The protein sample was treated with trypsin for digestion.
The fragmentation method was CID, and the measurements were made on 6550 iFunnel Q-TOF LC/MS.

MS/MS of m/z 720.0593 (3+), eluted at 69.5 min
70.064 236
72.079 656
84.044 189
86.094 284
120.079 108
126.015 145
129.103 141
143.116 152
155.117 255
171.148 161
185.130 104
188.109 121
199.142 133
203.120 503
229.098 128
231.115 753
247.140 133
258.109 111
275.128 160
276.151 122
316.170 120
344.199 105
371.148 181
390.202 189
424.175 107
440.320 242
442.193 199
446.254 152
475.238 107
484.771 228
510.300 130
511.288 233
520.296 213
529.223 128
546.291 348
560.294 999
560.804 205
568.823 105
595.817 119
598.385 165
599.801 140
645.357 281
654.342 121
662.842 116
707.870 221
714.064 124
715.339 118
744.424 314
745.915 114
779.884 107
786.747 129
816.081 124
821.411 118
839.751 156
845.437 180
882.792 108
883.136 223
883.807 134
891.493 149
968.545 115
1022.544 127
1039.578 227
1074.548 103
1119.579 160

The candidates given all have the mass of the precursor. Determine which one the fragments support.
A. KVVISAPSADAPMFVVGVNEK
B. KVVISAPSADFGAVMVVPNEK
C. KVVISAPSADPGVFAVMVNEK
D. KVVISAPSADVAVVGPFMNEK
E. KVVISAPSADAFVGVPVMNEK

A, i.e. KVVISAPSADAPMFVVGVNEK. Matching b and y ions: 19 for A, 7 for B, 7 for C, 8 for D and 11 for E.

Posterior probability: 99%
Ions assigned:
* 560.29 = y10(2+)
* 72.08 = imm(V)
* 546.29 = y5
* 744.42 = y7
* 86.09 = imm(L/I)
* 645.36 = y6
* 155.12 = b3-18(2+)
* 440.32 = b4
* 70.06 = imm(P)
* 511.29 = b11-18(2+)
* 484.77 = b10(2+)
* 1039.58 = b11
* 707.87 = b14(2+)
* 520.30 = b11(2+)
* 442.19 = int(PSADA)
* 84.04 = imm(E-18)
* 390.20 = y3
* 598.39 = b6
* 171.15 = int(VV-28)
* 1119.58 = y10
* 446.25 = y8(2+)
* 891.49 = y8
* 129.10 = y1-18
* 199.14 = int(VV)
* 229.10 = int(PM)
* 1022.54 = y9
* 714.06 = precursor-18(3+)
* 276.15 = y2
* 595.82 = y11(2+)
* 968.55 = b10
* 258.11 = int(ADA)
* 120.08 = imm(F)
* 475.24 = int(PMFV)
* 568.82 = b12(2+)